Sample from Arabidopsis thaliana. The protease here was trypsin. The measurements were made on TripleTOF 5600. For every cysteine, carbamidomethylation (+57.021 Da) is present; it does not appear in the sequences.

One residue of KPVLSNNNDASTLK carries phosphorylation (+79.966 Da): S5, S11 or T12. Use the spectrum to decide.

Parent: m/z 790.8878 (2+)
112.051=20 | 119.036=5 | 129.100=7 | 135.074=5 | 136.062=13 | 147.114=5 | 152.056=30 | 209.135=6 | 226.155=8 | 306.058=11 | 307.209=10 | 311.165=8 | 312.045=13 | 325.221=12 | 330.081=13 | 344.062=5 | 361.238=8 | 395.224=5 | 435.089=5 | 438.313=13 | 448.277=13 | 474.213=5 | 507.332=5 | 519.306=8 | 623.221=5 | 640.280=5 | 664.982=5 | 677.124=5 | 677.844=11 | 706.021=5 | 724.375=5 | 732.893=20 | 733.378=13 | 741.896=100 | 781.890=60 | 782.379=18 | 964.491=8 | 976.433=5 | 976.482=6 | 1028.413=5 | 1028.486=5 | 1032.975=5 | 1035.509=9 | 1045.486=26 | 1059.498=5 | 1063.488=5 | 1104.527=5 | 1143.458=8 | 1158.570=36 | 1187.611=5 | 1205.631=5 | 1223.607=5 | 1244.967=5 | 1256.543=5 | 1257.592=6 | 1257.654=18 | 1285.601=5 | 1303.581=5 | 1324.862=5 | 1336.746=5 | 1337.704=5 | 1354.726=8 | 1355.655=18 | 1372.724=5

The peptide is KPVLS[+79.9663]NNNDASTLK; the site is S5. Putting the modification on S5 matches y4 at 448.277, y5 at 519.306 and y9 at 976.482; putting it on S11 does not. The assignment to S5 agrees with y3 at 361.238, y4 at 448.277 and y5 at 519.306, while the assignment to T12 does not.

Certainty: 0.99
Annotation:
147.11	y1
361.24	y3
448.28	y4
519.31	y5
976.48	y9
1143.46	y10
1256.54	y11
226.16	b2
325.22	b3
438.31	b4
474.21	b8^2
129.10	y1-H2O
1045.49	y10-H3PO4
1158.57	y11-H3PO4
1257.65	y12-H3PO4
677.84	y13-H3PO4^2
307.21	b3-H2O
507.33	b5-H3PO4
964.49	b9-H3PO4
1035.51	b10-H3PO4
1223.61	b12-H3PO4
1303.58	b12-H2O
741.90	parent-H3PO4^2
781.89	parent-H2O^2
782.38	parent-NH3^2